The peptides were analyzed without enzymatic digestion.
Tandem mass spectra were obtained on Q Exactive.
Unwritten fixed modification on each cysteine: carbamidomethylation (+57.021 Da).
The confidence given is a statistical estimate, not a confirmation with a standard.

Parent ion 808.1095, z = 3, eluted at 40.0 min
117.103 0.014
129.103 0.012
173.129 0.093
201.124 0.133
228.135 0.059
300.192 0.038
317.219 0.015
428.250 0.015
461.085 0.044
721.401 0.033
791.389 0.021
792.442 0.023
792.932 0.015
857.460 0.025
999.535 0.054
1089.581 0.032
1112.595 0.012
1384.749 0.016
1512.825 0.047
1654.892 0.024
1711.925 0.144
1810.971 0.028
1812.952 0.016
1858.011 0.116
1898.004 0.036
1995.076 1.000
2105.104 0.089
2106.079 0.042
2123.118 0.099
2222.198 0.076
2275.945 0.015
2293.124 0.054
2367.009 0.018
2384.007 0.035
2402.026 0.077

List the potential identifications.
TVVQPSVGAAAGPVVPPCPGRIRH
Est. probability: 99%

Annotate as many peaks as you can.
a(2) 173.129, b(2) 201.124, internal VQ 228.135, b(3) 300.192, b(4) 428.250, y(13)^2 721.401, y(15)^2 792.442, b(21)^2 999.535, y(9) 1089.581, y(12) 1384.749, y(14) 1512.825, y(16) 1654.892, y(17) 1711.925, y(18) 1810.971, y(19) 1898.004, y(20) 1995.076, y(21)-18 2105.104, y(21)-17 2106.079, y(21) 2123.118, y(22) 2222.198

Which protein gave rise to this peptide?
Alpha-2-HS-glycoprotein (AHSG, P02765), residues 341 to 364.

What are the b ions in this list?
b2, b3, b4 and b21.

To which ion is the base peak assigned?
The m/z 1995.076 peak is y(20), meaning the last 20 residues (PSVGAAAGPVVPPCPGRIRH), charge 1+.